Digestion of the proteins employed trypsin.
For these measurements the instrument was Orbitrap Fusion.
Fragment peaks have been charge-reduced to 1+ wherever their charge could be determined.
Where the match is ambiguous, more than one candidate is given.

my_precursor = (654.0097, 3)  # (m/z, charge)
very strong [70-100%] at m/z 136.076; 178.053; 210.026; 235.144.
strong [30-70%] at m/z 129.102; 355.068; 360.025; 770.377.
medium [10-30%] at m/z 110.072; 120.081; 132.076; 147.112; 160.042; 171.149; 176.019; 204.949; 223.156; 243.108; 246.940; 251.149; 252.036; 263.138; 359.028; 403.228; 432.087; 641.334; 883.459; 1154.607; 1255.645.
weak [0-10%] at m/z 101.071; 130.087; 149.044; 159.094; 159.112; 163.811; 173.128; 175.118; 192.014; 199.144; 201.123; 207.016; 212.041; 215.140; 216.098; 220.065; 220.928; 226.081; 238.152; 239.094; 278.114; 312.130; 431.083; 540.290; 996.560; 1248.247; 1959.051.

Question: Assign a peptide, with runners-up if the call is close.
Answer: VYNQSLTGTLIETHGAQK
Match confidence: confident

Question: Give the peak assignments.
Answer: 101.071: imm Q, 110.072: imm H, 129.102: y1-H2O, 130.087: y1-NH3, 136.076: imm Y, 147.112: y1, 235.144: a2, 263.138: b2, 403.228: y4, 540.290: y5, 641.334: y6, 770.377: y7, 883.459: y8, 1154.607: y11

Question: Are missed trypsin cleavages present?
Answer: No.

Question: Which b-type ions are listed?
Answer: b2.